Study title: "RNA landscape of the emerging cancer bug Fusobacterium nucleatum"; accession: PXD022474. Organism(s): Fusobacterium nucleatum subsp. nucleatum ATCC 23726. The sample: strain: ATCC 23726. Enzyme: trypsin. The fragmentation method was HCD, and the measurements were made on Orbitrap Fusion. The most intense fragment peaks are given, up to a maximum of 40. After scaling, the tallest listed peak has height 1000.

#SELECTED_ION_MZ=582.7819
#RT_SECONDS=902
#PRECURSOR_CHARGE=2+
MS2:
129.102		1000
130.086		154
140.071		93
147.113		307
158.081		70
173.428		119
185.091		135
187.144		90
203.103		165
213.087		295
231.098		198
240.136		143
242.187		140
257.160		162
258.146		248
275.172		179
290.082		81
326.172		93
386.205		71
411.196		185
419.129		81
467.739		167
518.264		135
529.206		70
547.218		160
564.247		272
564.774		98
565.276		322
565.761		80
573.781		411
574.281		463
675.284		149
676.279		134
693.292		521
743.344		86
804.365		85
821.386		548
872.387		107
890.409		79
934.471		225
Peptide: ETLKEC(cam)EQK
Confidence in the match: confident
Modified residues: carbamidomethylation on C6
Calculated mass: 1163.5492 Da
Precursor mass error: +0.0 ppm
Matched intensity: 81%
Bonds covered: 7 of 8
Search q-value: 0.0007
Organism: Fusobacterium nucleatum
Observed mass: 1163.549 Da
Annotated peaks:
129.102: y1-H2O
130.086: y1-NH3
147.113: y1
203.103: a2
213.087: b2-H2O
231.098: b2
242.187: internal-LK
257.160: y2-H2O
258.146: y2-NH3
275.172: y2
290.082: internal-EC(cam)
326.172: b3-H2O
386.205: y3-H2O
411.196: y6++
467.739: y7++
518.264: y8++
547.218: y4-NH3
564.247: y4
573.781: p-H2O++
574.281: p-H2O++ isotope
675.284: y5-H2O
693.292: y5
743.344: b6-H2O
804.365: y6-NH3
821.386: y6
872.387: b7-H2O
934.471: y7